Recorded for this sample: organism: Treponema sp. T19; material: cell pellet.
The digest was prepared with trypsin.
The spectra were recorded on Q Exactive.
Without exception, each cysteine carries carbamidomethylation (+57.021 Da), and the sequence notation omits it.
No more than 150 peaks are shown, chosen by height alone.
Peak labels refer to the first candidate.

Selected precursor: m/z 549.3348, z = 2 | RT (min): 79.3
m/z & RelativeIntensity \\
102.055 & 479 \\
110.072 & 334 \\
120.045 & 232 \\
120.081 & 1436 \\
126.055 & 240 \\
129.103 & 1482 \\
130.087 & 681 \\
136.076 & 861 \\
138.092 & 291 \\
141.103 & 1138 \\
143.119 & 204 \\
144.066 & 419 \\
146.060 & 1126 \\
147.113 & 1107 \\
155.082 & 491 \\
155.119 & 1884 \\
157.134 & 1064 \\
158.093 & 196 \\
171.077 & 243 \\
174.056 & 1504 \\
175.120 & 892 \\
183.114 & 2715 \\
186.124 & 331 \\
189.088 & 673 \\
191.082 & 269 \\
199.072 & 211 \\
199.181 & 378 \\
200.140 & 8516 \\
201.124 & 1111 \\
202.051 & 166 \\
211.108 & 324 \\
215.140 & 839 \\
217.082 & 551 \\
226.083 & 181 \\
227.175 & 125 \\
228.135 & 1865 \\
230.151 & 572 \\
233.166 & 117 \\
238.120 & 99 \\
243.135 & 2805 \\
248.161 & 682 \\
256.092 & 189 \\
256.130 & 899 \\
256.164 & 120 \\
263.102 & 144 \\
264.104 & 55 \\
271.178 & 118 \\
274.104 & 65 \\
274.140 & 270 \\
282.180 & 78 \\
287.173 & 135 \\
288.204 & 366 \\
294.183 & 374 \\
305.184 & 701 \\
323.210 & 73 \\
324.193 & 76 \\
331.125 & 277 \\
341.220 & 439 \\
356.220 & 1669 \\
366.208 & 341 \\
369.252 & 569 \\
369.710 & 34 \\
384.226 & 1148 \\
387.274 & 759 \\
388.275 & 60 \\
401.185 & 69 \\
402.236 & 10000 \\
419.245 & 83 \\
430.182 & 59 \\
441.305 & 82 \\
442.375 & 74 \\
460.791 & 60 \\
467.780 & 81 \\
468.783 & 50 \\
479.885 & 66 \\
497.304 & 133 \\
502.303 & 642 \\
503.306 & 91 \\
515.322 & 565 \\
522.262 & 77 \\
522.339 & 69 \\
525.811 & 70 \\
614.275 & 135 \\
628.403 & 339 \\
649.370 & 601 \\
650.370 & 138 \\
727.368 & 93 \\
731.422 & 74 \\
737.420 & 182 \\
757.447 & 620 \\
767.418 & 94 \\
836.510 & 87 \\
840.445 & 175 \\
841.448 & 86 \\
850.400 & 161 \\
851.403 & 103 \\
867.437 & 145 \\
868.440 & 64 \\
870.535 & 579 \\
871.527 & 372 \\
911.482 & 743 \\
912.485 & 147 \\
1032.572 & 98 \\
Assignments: 147.113 -> y1 +K, 248.161 -> y2 +T, 305.184 -> y3 +G, 402.236 -> y4 +P, 515.322 -> y5 +I, 628.403 -> y6 +L, 757.447 -> y7 +E, 870.535 -> y8 +L, 228.135 -> b2 +NI, 341.220 -> b3 +L, 129.103 -> y1-18, 130.087 -> y1-17, 230.151 -> y2-18, 287.173 -> y3-18, 384.226 -> y4-18, 497.304 -> y5-18, 211.108 -> b2-17, 323.210 -> b3-18, 324.193 -> b3-17, 200.140 -> a2, 155.082 -> internal-PG, 199.181 -> internal-IL-28, 215.140 -> internal-LE-28, 227.175 -> internal-IL, 238.120 -> internal-PGT-18, 243.135 -> internal-LE, 256.130 -> internal-PGT, 356.220 -> internal-ILE, 102.055 -> imm(E)
Proposed sequence: NILELIPGTK
Match confidence: secure, 99%
Modifications: none
Elemental formula: C50H88N12O15
Calculated mass: 1096.6492 Da
Intensity explained: 58%
Cleavages seen: 8 of 9
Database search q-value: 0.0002
Source protein: phosphoenolpyruvate mutase (aepX, A0A0B7GTY0)
Precursor neutral mass: 1096.655 Da
Residues the ladder does not order: N1-I2